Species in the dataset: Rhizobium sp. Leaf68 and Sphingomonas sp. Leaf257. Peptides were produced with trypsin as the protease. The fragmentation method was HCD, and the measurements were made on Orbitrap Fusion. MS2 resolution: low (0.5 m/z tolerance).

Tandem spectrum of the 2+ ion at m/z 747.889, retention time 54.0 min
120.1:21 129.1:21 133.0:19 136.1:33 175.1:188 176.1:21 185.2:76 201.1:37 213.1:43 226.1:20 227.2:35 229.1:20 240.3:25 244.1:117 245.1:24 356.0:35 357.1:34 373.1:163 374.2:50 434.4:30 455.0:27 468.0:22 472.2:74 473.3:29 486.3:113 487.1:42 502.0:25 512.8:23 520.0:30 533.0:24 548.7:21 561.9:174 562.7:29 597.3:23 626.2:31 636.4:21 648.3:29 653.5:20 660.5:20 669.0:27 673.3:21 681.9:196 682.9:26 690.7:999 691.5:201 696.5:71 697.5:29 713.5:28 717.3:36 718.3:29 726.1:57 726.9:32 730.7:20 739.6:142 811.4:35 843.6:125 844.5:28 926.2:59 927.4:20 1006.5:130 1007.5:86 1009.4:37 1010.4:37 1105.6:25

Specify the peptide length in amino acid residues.
A total of 12 residues.

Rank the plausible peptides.
DQEVYFARPTLR - 99%

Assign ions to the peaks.
690.7: y11(2+) | 175.1: y1 | 561.9: y9(2+) | 373.1: b3 | 1006.5: y8-NH3 | 244.1: b2 | 486.3: y4 | 1007.5: y8-NH3 M+1 | 472.2: b4 | 696.5: y6-NH3 | 374.2: b3 M+1 | 487.1: y4 M+1 | 1009.4: b8 | 356.0: b3-NH3 | 136.1: Y immonium | 697.5: y6-NH3 M+1 | 473.3: b4 M+1 | 713.5: y6 | 1105.6: y9-NH3 | 120.1: F immonium | 226.1: b2-H2O